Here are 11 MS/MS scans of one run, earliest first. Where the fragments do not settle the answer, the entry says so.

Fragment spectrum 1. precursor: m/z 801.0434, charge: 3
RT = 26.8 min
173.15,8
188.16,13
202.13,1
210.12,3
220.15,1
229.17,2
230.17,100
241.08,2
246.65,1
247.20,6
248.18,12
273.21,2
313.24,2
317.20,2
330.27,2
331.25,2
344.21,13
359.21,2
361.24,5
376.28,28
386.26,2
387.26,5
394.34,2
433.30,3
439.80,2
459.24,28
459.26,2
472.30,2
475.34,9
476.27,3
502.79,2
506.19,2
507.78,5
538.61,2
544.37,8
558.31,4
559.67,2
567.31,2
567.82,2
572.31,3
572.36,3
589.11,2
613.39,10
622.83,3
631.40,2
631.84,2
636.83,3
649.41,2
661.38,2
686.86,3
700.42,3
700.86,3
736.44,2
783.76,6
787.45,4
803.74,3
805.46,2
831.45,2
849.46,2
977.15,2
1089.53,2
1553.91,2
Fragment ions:
| m/z | ion |
|---|---|
| 376.28 | y1 |
| 475.34 | y2 |
| 649.41 | y4 |
| 736.44 | y5 |
| 344.21 | b1 |
| 459.24 | b2 |
| 544.37 | y3-H2O |
| 631.40 | y4-H2O |
| 805.46 | y6-H3PO4 |
| 507.78 | b5-H3PO4²⁺ |
| 572.31 | b6-H3PO4²⁺ |
| 636.83 | b7-H3PO4²⁺ |
| 700.86 | b8-H3PO4²⁺ |
| 230.17 | cleaved tag |
Top candidate: [+229.1629]-NDK[+229.1629]S[+79.9663]EEEQS[+79.9663]SSSVK[+229.1629] (0.85) / [+229.1629]-NDK[+229.1629]S[+79.9663]EEEQSS[+79.9663]SSVK[+229.1629] (0.10) / [+229.1629]-NDK[+229.1629]S[+79.9663]EEEQSSSS[+79.9663]VK[+229.1629] (0.05)
Too few site-determining ions to place the modification firmly.
Molecular formula: C84[13C]12H162N21[15N]3O42P2 | Monoisotopic mass: 2400.1067 Da | Precursor mass error: +0.7 ppm | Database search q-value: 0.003 | Organism: Homo sapiens

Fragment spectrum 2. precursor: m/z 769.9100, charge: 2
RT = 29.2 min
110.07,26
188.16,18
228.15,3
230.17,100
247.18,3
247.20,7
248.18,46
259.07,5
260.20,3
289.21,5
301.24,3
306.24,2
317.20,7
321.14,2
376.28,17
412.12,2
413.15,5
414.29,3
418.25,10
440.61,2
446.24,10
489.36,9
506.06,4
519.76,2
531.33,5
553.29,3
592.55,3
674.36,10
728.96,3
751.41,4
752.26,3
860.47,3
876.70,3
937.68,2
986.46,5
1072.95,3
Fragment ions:
| m/z | ion |
|---|---|
| 376.28 | y1 |
| 489.36 | y2 |
| 317.20 | b1 |
| 446.24 | b2 |
| 674.36 | b4 |
| 986.46 | b7-CH4SO |
| 289.21 | a1 |
| 418.25 | a2 |
| 531.33 | a3 |
| 230.17 | cleaved tag |
Top candidate: [+229.1629]-SEIDM[+15.9949]NDIK[+229.1629] (0.80)

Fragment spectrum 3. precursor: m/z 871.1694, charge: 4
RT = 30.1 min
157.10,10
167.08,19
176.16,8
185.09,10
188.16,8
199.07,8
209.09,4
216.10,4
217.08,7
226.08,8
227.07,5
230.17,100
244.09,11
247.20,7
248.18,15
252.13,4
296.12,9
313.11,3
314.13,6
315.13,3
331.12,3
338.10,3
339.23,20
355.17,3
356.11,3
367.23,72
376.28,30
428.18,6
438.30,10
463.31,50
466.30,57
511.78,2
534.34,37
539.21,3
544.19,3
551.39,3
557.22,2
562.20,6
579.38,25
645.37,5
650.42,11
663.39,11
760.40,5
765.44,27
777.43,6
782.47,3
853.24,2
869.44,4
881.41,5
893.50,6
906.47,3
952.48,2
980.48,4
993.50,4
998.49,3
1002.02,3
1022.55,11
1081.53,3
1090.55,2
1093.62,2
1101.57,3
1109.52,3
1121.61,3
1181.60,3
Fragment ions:
| m/z | ion |
|---|---|
| 376.28 | y1 |
| 463.31 | y2 |
| 534.34 | y3 |
| 663.39 | y4 |
| 777.43 | y5 |
| 906.47 | y6 |
| 993.50 | y7 |
| 1090.55 | y8 |
| 952.48 | y15²⁺ |
| 367.23 | b1 |
| 466.30 | b2 |
| 579.38 | b3 |
| 650.42 | b4 |
| 765.44 | b5 |
| 893.50 | b6 |
| 1022.55 | b7 |
| 511.78 | b7²⁺ |
| 1121.61 | b8 |
| 645.37 | y4-H2O |
| 760.40 | y5-NH3 |
| 339.23 | a1 |
| 438.30 | a2 |
| 551.39 | a3 |
| 1093.62 | a8 |
| 157.10 | PS-CO internal |
| 167.08 | PS-H2O internal |
| 185.09 | PS internal |
| 199.07 | ES-H2O internal |
| 216.10 | DQ-CO internal |
| 217.08 | ES internal |
| 244.09 | DQ internal |
| 296.12 | EPS-H2O internal |
| 313.11 | SEN-H2O internal |
| 314.13 | EPS internal |
| 315.13 | ADQ internal |
| 331.12 | SEN internal |
| 428.18 | PSEN internal |
| 557.22 | PSENE internal |
| 230.17 | cleaved tag |
Top candidate: [+229.1629]-HVIADQEVM[+15.9949]ET[+79.9663]NRVESVEPSENEASK[+229.1629] (0.55) / [+229.1629]-HVIADQEVM[+15.9949]ETNRVES[+79.9663]VEPSENEASK[+229.1629] (0.45)
Too few site-determining ions to place the modification firmly.
Organism: Homo sapiens

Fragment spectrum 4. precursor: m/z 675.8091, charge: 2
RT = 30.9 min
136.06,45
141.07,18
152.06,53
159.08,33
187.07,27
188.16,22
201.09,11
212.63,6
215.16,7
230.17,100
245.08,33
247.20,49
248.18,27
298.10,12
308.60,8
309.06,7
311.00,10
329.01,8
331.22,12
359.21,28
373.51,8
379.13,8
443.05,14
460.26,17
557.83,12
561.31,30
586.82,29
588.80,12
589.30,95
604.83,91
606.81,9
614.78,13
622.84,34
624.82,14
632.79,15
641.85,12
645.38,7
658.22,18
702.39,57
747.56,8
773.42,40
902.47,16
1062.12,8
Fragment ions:
| m/z | ion |
|---|---|
| 359.21 | b1 |
| 460.26 | b2 |
| 589.30 | b3 |
| 702.39 | b4 |
| 773.42 | b5 |
| 902.47 | b6 |
| 245.08 | y2-H2O |
| 331.22 | a1 |
| 561.31 | a3 |
| 230.17 | cleaved tag |
Top candidate: [+229.1629]-ETELAEEGED (0.90)
Molecular formula: C52[13C]4H88N11[15N]O26 | Monoisotopic mass: 1349.6037 Da | Precursor mass error: -0.1 ppm | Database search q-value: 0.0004 | Organism: Homo sapiens

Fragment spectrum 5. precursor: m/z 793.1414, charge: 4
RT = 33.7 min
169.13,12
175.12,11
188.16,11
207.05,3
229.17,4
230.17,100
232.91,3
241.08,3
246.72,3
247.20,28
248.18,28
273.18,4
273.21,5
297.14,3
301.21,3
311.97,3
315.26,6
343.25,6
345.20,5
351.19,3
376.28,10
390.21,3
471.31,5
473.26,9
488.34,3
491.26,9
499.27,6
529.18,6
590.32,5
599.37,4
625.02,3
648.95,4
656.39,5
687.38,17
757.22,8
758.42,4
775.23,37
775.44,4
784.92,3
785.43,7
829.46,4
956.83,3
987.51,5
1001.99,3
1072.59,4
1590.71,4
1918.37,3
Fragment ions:
| m/z | ion |
|---|---|
| 175.12 | y1 |
| 390.21 | y4 |
| 491.26 | y5 |
| 590.32 | y6 |
| 687.38 | y7 |
| 758.42 | y8 |
| 829.46 | y9 |
| 343.25 | b1 |
| 471.31 | b2 |
| 599.37 | b3 |
| 656.39 | b4 |
| 785.43 | b5 |
| 315.26 | a1 |
| 230.17 | cleaved tag |
Top candidate: [+229.1629]-IQQGEEEEK[+229.1629]ESS[+79.9663]GEIEAAPVTGTGR (0.50) / [+229.1629]-IQQGEEEEK[+229.1629]ES[+79.9663]SGEIEAAPVTGTGR (0.50)
Too few site-determining ions to place the modification firmly.
Organism: Homo sapiens

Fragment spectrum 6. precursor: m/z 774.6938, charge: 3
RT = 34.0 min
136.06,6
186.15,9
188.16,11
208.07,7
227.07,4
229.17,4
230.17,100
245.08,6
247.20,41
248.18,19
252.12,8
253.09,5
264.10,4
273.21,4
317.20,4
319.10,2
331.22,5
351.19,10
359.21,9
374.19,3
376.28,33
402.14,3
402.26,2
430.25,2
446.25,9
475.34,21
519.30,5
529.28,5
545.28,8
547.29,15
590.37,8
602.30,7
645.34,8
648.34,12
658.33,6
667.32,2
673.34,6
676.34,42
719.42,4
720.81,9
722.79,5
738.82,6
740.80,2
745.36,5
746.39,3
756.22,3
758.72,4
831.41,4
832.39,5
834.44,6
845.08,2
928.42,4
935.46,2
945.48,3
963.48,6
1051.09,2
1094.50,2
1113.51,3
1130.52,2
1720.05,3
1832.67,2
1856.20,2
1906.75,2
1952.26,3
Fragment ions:
| m/z | ion |
|---|---|
| 376.28 | y1 |
| 475.34 | y2 |
| 590.37 | y3 |
| 719.42 | y4 |
| 834.44 | y5 |
| 963.48 | y6 |
| 359.21 | b1 |
| 446.25 | b2 |
| 547.29 | b3 |
| 676.34 | b4 |
| 945.48 | y6-H2O |
| 529.28 | b3-H2O |
| 658.33 | b4-H2O |
| 745.36 | b5-H2O |
| 832.39 | b6-H3PO4 |
| 331.22 | a1 |
| 519.30 | a3 |
| 648.34 | a4 |
| 230.17 | cleaved tag |
Top candidate: [+229.1629]-ESTESS[+79.9663]NTTIEDEDVK[+229.1629] (0.30) / [+229.1629]-ESTESSNT[+79.9663]TIEDEDVK[+229.1629] (0.25) / [+229.1629]-ESTES[+79.9663]SNTTIEDEDVK[+229.1629] (0.20) / [+229.1629]-ESTESSNTT[+79.9663]IEDEDVK[+229.1629] (0.15)
Too few site-determining ions to place the modification firmly.
Organism: Homo sapiens

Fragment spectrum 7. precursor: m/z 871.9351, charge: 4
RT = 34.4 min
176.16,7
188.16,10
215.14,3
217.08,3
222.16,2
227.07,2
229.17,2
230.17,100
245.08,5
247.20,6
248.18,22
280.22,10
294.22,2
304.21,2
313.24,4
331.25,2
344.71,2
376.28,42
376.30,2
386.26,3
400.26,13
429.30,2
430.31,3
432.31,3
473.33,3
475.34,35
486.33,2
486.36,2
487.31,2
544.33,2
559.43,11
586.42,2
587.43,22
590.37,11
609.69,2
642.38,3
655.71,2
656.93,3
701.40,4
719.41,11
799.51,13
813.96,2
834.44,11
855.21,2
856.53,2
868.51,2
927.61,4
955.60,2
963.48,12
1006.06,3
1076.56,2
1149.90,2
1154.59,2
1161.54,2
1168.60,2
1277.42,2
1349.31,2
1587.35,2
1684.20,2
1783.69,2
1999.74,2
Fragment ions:
| m/z | ion |
|---|---|
| 376.28 | y1 |
| 475.34 | y2 |
| 590.37 | y3 |
| 719.41 | y4 |
| 834.44 | y5 |
| 963.48 | y6 |
| 1076.56 | y7 |
| 587.43 | b1 |
| 294.22 | b1²⁺ |
| 799.51 | b3 |
| 400.26 | b3²⁺ |
| 856.53 | b4 |
| 955.60 | b5 |
| 656.93 | b6²⁺ |
| 701.40 | y4-H2O |
| 559.43 | a1 |
| 927.61 | a5 |
| 215.14 | TI internal |
| 217.08 | ED-CO internal |
| 227.07 | ED-H2O internal |
| 245.08 | ED internal |
| 487.31 | K[+229.1629]E internal |
| 230.17 | cleaved tag |
Top candidate: [+229.1629]-K[+229.1629]PDGVK[+229.1629]ES[+79.9663]TES[+79.9663]SNTTIEDEDVK[+229.1629] (0.10) / [+229.1629]-K[+229.1629]PDGVK[+229.1629]ES[+79.9663]TESS[+79.9663]NTTIEDEDVK[+229.1629] (0.10) / [+229.1629]-K[+229.1629]PDGVK[+229.1629]ESTES[+79.9663]S[+79.9663]NTTIEDEDVK[+229.1629] (0.10) / [+229.1629]-K[+229.1629]PDGVK[+229.1629]EST[+79.9663]ES[+79.9663]SNTTIEDEDVK[+229.1629] (0.05)
Too few site-determining ions to place the modification firmly.

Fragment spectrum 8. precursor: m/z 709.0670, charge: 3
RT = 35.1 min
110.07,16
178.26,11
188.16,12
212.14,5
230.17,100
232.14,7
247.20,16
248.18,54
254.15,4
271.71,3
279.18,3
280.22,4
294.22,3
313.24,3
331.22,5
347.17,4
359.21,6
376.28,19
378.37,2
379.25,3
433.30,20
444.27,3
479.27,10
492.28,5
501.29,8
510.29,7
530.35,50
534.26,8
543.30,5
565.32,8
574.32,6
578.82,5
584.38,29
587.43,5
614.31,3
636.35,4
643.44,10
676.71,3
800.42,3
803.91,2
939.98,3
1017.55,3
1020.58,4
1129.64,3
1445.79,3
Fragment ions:
| m/z | ion |
|---|---|
| 376.28 | y1 |
| 433.30 | y2 |
| 530.35 | y3 |
| 643.44 | y4 |
| 587.43 | b1 |
| 294.22 | b1²⁺ |
| 614.31 | b6²⁺ |
| 379.25 | b3-H3PO4²⁺ |
| 501.29 | b5-H3PO4²⁺ |
| 1129.64 | b6-H3PO4 |
| 565.32 | b6-H3PO4²⁺ |
| 636.35 | b8-H3PO4²⁺ |
| 230.17 | cleaved tag |
Top candidate: [+229.1629]-K[+229.1629]TS[+79.9663]EDQAAILPGK[+229.1629] (0.80) / [+229.1629]-K[+229.1629]T[+79.9663]SEDQAAILPGK[+229.1629] (0.20)
Too few site-determining ions to place the modification firmly.
Organism: Homo sapiens

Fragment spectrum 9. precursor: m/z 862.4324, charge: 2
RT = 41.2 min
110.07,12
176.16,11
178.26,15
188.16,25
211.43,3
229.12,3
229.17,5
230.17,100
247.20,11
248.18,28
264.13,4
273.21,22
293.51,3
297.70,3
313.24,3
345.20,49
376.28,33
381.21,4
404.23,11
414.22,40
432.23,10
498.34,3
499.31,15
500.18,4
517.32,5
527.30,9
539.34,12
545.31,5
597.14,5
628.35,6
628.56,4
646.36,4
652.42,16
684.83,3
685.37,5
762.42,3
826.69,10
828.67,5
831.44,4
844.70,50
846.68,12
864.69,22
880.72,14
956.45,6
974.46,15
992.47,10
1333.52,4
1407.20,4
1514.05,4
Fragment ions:
| m/z | ion |
|---|---|
| 376.28 | y1 |
| 539.34 | y2 |
| 652.42 | y3 |
| 345.20 | b1 |
| 432.23 | b2 |
| 545.31 | b3 |
| 646.36 | b4 |
| 414.22 | b2-H2O |
| 527.30 | b3-H2O |
| 628.35 | b4-H2O |
| 685.37 | b5-H2O |
| 974.46 | b8-H3PO4 |
| 404.23 | a2 |
| 517.32 | a3 |
| 230.17 | cleaved tag |
Top candidate: [+229.1629]-DSLTGS[+79.9663]SDLYK[+229.1629] (0.50) / [+229.1629]-DSLTGSS[+79.9663]DLYK[+229.1629] (0.45)
Too few site-determining ions to place the modification firmly.
Organism: Homo sapiens

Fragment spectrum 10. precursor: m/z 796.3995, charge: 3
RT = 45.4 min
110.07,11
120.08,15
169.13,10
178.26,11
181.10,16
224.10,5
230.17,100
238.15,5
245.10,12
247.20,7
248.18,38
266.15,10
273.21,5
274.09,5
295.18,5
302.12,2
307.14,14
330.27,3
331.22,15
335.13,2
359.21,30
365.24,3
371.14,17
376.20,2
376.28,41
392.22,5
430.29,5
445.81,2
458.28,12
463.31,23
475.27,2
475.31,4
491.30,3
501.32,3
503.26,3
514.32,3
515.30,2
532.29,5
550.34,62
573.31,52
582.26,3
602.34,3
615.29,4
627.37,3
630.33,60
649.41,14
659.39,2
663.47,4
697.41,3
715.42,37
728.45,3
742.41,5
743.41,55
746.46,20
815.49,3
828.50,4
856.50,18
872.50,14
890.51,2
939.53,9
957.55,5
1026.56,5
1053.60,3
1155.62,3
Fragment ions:
| m/z | ion |
|---|---|
| 376.28 | y1 |
| 463.31 | y2 |
| 550.34 | y3 |
| 649.41 | y4 |
| 746.46 | y5 |
| 359.21 | b1 |
| 458.28 | b2 |
| 573.31 | b3 |
| 630.33 | b4 |
| 743.41 | b5 |
| 856.50 | b6 |
| 957.55 | b7 |
| 728.45 | y5-H2O |
| 815.49 | y6-H3PO4 |
| 872.50 | y7-H3PO4 |
| 939.53 | b7-H2O |
| 1026.56 | b8-H2O |
| 1155.62 | b9-H2O |
| 331.22 | a1 |
| 430.29 | a2 |
| 602.34 | a4 |
| 715.42 | a5 |
| 828.50 | a6 |
| 245.10 | PM[+15.9949] internal |
| 302.12 | PM[+15.9949]G internal |
| 230.17 | cleaved tag |
Top candidate: [+229.1629]-EVDGLLTSEPM[+15.9949]GS[+79.9663]PVSSK[+229.1629] (0.75) / [+229.1629]-EVDGLLTS[+79.9663]EPM[+15.9949]GSPVSSK[+229.1629] (0.25)
Too few site-determining ions to place the modification firmly.
Organism: Homo sapiens

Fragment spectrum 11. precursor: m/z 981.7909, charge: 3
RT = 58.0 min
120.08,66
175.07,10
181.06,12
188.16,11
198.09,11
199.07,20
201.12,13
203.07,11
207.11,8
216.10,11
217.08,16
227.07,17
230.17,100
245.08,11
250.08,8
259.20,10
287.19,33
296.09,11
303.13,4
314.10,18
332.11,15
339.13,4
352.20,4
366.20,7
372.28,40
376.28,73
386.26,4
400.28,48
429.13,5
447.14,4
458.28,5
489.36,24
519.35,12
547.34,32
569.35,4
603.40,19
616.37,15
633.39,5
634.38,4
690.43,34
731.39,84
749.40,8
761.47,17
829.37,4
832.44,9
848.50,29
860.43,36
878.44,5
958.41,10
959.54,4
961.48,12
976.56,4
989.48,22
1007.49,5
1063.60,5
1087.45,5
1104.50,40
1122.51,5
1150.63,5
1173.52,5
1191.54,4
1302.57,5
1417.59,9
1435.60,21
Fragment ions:
| m/z | ion |
|---|---|
| 376.28 | y1 |
| 489.36 | y2 |
| 603.40 | y3 |
| 690.43 | y4 |
| 761.47 | y5 |
| 848.50 | y6 |
| 976.56 | y7 |
| 1063.60 | y8 |
| 1150.63 | y9 |
| 287.19 | b1 |
| 400.28 | b2 |
| 547.34 | b3 |
| 829.37 | b5 |
| 958.41 | b6 |
| 1087.45 | b7 |
| 959.54 | y7-NH3 |
| 616.37 | b4-H3PO4 |
| 731.39 | b5-H3PO4 |
| 860.43 | b6-H3PO4 |
| 989.48 | b7-H3PO4 |
| 1104.50 | b8-H3PO4 |
| 1191.54 | b9-H3PO4 |
| 1435.60 | b11-H3PO4 |
| 259.20 | a1 |
| 372.28 | a2 |
| 519.35 | a3 |
| 175.07 | SS internal |
| 198.09 | SQ-H2O internal |
| 199.07 | SE-H2O internal |
| 203.07 | DS internal |
| 216.10 | SQ internal |
| 217.08 | SE internal |
| 227.07 | DE-H2O internal |
| 245.08 | DE internal |
| 303.13 | SSQ internal |
| 314.10 | EDS-H2O internal |
| 332.11 | EDS internal |
| 447.14 | DSED internal |
| 120.08 | Imm-F |
| 230.17 | cleaved tag |
Top candidate: [+229.1629]-GLFS[+79.9663]DEEDSEDLFSSQSASNLK[+229.1629] (0.98)
Molecular formula: C117[13C]8H194N27[15N]2O50P | Monoisotopic mass: 2942.3476 Da | Precursor mass error: +1.1 ppm | Organism: Homo sapiens

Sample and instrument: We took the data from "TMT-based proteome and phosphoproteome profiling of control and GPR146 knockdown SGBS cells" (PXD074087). The sample derives from Homo sapiens. The study asks how the orphan receptor GPR146 shapes protein abundance and phosphorylation signalling in human SGBS preadipocytes. Control and GPR146 knockdown cells (three replicates each) were multiplexed with TMT6plex and analysed as total proteome input and as TiO2-enriched phosphopeptides, each fractionated by high-pH reversed phase. Experimental condition: strain: SGBS; material: preadipocyte cells; extract: TiO2-enriched phosphopeptides; multiplexed conditions: control and GPR146 knockdown, 3 replicates each. Proteins were subjected to digestion with trypsin. Fragment spectra were generated by HCD and measured on Orbitrap Fusion Lumos.